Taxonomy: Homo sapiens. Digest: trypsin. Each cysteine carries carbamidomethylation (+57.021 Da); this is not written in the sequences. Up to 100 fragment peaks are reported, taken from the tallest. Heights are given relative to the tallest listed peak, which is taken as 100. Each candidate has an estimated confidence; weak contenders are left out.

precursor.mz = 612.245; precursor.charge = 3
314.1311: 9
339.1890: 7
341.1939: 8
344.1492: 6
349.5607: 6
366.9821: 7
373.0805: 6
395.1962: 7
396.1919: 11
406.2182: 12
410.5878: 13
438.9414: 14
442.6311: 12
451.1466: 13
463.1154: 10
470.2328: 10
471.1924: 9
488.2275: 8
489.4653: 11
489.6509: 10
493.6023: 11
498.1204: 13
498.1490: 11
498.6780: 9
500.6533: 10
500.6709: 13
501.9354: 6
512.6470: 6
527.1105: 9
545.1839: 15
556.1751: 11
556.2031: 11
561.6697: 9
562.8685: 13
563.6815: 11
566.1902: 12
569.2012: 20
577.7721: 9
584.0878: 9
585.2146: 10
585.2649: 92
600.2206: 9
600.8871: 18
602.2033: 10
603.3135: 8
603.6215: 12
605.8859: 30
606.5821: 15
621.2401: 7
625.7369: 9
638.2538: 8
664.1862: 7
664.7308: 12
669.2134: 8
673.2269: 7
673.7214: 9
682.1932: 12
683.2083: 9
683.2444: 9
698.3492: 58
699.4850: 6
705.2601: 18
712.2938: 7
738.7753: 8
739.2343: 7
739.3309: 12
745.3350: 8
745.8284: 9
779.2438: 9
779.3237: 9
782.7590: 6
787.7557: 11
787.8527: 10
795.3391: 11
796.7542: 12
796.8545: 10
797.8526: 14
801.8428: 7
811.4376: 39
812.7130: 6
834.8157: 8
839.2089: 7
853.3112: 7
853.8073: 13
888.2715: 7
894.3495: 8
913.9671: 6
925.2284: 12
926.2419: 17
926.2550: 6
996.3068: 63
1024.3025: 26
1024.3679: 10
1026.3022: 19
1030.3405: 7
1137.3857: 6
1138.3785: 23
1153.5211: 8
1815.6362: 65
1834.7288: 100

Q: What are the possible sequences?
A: Y[+79.9663]DWHY[+79.9663]VILDEGHK (confident)

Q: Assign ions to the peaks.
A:
* 1834.7288 = parent
* 585.2649 = y5
* 996.3068 = a6
* 698.3492 = y6
* 811.4376 = y7
* 1024.3025 = b6
* 569.2012 = b7^2
* 606.5821 = parent-NH3^3
* 406.2182 = y7^2
* 682.1932 = b4
* 925.2284 = b5
* 787.8527 = y12-NH3^2
* 470.2328 = y4
* 463.1154 = b5^2
* 683.2444 = b9^2
* 625.7369 = b8^2
* 738.7753 = b10-H2O^2
* 341.1939 = y3
* 1153.5211 = y9
* 664.1862 = b4-H2O
* 1137.3857 = b7
* 512.6470 = b6^2

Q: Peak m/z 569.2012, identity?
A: Assignment for m/z 569.2012: b7^2, i.e. the first 7 residues (YDWHYVI), charge 2+.